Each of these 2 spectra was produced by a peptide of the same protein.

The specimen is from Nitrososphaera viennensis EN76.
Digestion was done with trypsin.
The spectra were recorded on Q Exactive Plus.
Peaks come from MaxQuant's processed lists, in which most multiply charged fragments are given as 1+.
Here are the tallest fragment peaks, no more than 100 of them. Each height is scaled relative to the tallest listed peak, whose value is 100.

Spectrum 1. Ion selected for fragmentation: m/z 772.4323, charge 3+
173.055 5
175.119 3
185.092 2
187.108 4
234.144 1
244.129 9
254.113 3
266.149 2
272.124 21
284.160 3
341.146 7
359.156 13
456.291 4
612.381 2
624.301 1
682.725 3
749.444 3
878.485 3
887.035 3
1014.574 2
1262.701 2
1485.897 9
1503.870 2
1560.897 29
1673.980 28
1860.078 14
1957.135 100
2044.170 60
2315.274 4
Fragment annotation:
y18: 1957.135
y19: 2044.170
y14: 1560.897
y15: 1673.980
b3: 272.124
y17: 1860.078
b4: 359.156
a3: 244.129
b4-18: 341.146
b2: 173.055
precursor: 2315.274
internal-VS: 187.108
y4: 456.291
b3-18: 254.113
y16^2: 887.035
y7: 749.444
internal-VSP: 284.160
y1: 175.119
y8: 878.485
internal-SP: 185.092
y13: 1503.870
y6: 612.381
internal-VSP-18: 266.149
y11: 1262.701
b7-18: 624.301
Ranking:
  DGVSPSVIGLKLRDEHGVPLAR	firm, 99%

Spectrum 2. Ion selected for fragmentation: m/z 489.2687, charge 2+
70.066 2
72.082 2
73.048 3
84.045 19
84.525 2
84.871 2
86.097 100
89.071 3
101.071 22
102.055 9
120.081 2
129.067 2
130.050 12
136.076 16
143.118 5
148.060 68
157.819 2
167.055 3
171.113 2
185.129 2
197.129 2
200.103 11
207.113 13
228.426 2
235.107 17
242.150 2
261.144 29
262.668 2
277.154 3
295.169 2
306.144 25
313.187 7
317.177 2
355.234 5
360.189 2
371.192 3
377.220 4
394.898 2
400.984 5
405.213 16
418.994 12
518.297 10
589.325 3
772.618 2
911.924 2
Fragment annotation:
immonium L/I: 86.097
y1: 148.060
y2: 261.144
b3: 306.144
immonium Q: 101.071
immonium E-18: 84.045
b2: 235.107
b4: 405.213
immonium Y: 136.076
a2: 207.113
y1-18: 130.050
internal-AQ: 200.103
b5: 518.297
immonium E: 102.055
internal-IAQ: 313.187
internal-AAVI: 355.234
internal-AV-28: 143.118
a4: 377.220
y3-18: 371.192
internal-AV: 171.113
internal-QL: 242.150
immonium V: 72.082
internal-IA: 185.129
Ranking:
  YAAVIAQLE	firm, 99%

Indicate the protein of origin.
Small ribosomal subunit protein uS15 (rps15p, A0A060HM48).

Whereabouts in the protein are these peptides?
DGVSPSVIGLKLRDEHGVPLAR (43-64), YAAVIAQLE (141-149).

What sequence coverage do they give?
The peptides cover 31 of the 149 residues, i.e. 21%.